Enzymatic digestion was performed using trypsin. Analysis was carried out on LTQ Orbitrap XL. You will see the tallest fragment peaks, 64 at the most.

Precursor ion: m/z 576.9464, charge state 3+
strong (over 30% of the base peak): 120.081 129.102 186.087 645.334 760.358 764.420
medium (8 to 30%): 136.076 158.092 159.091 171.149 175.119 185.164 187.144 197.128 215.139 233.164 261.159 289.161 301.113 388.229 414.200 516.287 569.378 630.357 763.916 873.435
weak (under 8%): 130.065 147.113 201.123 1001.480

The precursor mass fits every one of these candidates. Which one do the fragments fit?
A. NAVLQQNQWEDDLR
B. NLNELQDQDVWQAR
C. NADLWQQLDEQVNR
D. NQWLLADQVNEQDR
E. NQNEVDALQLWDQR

Option C. Matched b and y ions stand at 2 for A, 1 for B, 10 for C, 2 for D and 1 for E.

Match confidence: confident
Fragment assignments: 760.358 -> y6; 186.087 -> b2; 645.334 -> y5; 175.119 -> y1; 159.091 -> immonium W; 301.113 -> b3; 873.435 -> y7; 289.161 -> y2; 516.287 -> y4; 158.092 -> a2; 414.200 -> b4; 388.229 -> y3